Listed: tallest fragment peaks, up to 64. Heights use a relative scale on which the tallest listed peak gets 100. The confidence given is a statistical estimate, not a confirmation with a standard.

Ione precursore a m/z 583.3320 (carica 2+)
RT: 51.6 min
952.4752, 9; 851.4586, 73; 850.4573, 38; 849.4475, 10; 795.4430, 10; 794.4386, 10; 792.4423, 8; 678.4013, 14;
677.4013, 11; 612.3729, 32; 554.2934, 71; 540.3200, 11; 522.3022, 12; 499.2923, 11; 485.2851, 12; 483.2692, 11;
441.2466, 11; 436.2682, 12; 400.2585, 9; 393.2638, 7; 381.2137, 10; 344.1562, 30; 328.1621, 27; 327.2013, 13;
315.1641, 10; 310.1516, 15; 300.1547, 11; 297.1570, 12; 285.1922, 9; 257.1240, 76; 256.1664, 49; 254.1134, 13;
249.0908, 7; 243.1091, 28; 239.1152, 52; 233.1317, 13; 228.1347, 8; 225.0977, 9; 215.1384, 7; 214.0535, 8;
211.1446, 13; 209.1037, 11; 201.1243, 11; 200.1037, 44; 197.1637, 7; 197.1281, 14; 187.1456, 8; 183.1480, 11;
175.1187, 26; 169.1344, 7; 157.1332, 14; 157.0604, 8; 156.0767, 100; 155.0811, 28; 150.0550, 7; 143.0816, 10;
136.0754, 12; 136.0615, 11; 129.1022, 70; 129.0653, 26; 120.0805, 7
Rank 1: KADLAIPITSH
Estimated probability: 0.99
Modifications: none
Elemental formula: C52H88N14O16
Calculated monoisotopic mass: 1164.6503 Da
Error: -0.7 ppm
Share of listed intensity explained: 26%
Backbone bonds with an ion: 6 of 10
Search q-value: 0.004
Observed mass: 1164.649 Da
Order taken from the database: K1-D3, L4-A5, P7-I8
Identified fragments: y1 156.0767; y5 554.2934; b6 612.3729; y3 344.1562; y2 243.1091; b3-H2O 297.1570; internal-ADL 300.1547; b5 499.2923; b3 315.1641; y2-H2O 225.0977

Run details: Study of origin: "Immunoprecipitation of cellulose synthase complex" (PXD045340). Species of origin: Arabidopsis thaliana. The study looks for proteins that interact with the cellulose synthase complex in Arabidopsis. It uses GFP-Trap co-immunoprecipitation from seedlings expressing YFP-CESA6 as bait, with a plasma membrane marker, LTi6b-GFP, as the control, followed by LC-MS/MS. Sample conditions: material: seedlings; genotype: expressing LTi6b-GFP; treatment: control bait LTi6b-GFP; time: 10 days old; extract: GFP-Trap immunoprecipitation, on-bead trypsin digest. Peptides were produced with trypsin as the protease. Mass spectrometer: Q Exactive. Fragmentation method: HCD.